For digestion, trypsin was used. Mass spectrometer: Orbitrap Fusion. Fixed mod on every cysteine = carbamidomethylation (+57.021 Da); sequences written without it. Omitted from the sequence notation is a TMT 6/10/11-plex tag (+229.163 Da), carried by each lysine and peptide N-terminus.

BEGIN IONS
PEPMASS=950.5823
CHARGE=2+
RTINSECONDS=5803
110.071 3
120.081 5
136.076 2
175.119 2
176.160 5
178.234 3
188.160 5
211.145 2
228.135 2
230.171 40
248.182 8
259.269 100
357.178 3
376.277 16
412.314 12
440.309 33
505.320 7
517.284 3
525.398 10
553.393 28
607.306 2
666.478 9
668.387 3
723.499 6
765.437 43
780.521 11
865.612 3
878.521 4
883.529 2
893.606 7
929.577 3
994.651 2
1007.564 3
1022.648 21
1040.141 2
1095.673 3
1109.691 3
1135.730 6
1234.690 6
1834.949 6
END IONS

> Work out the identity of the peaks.
376.277	y1 +K
505.320	y2 +E
668.387	y3 +Y
765.437	y4 +P
878.521	y5 +I
1007.564	y6 +E
1234.690	y9 +GGI
440.309	b2 +PL
553.393	b3 +I
666.478	b4 +I
723.499	b5 +G
780.521	b6 +G
893.606	b7 +I
1022.648	b8 +E
1135.730	b9 +I
412.314	a2
525.398	a3
865.612	a7
994.651	a8
211.145	int IP
228.135	int IGG
357.178	int GGIE
136.076	Y immonium
230.171	cleaved tag

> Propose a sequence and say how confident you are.
1) PLIIGGIEIPYEK - near certain

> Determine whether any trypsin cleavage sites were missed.
No missed cleavages.

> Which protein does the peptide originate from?
2-C-methyl-D-erythritol 2,4-cyclodiphosphate synthase (ispF, Q06756), residues 18 to 30.